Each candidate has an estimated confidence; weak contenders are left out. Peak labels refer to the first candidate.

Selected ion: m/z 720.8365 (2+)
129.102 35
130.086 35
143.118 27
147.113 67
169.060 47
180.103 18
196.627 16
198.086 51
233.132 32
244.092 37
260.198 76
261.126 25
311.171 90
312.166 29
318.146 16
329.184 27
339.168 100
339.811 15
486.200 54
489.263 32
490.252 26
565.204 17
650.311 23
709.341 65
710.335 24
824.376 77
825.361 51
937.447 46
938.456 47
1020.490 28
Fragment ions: 147.113 [y(1) +K], 260.198 [y(2) +I], 489.263 [y(4) +ND], 709.341 [y(6) +GY], 824.376 [y(7) +D], 937.447 [y(8) +I], 244.092 [b(3) +EGG], 129.102 [y(1)-18], 130.086 [y(1)-17], 1020.490 [y(9)-64], 169.060 [b(2)-18], 339.168 [b(4)-18], 486.200 [b(5)-18], 233.132 [int. LM[+15.9949]-28], 261.126 [int. LM[+15.9949]], 318.146 [int. GLM[+15.9949]], 938.456 [y(8)+i]
Hits:
#1 EGGLM[+15.9949]IDGYNDIK (0.99)
Modifications: oxidation on M5 | Chemical formula: C61H97N15O23S | Precursor error: -1.2 ppm | Share of listed intensity explained: 66% | Backbone bonds with an ion: 7 of 12 | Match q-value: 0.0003 | Source protein: Translation initiation factor IF-2 (infB, Q97S57) | Residues: 931-943 | Organism: Streptococcus pneumoniae | Precursor neutral mass: 1439.658 Da

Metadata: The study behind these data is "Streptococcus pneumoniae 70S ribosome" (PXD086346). The sample originates from Streptococcus pneumoniae TIGR4. Sample details: strain: TIGR4; material: purified 70S ribosome; extract: in-gel trypsin digest, three gel slices. Protein cleavage by trypsin. Measurements were performed with Q Exactive HF as the instrument.